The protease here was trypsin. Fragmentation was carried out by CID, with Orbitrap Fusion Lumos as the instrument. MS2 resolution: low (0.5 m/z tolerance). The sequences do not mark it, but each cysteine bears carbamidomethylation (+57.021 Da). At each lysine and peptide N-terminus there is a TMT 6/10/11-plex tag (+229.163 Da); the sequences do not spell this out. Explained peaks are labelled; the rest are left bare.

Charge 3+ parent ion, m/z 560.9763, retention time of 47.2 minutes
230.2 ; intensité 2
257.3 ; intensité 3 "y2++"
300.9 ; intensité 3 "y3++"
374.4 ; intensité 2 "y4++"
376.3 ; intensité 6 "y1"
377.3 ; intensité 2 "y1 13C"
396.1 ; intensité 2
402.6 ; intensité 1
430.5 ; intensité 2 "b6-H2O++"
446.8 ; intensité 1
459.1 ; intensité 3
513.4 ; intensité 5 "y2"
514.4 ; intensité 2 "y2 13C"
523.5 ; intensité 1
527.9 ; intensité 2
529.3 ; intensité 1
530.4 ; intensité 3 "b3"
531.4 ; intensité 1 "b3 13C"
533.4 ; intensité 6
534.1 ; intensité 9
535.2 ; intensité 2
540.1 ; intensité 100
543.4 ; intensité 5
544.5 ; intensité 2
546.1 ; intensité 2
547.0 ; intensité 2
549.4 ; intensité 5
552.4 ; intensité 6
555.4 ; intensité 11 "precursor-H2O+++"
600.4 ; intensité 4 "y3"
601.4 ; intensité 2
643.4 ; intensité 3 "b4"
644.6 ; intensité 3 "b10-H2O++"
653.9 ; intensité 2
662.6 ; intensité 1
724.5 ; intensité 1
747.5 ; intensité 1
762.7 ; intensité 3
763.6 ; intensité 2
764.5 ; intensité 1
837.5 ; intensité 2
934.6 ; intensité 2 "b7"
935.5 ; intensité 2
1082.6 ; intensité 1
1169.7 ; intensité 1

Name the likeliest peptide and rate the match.
NSVLM[+15.9949]SGFSHK, probability 99%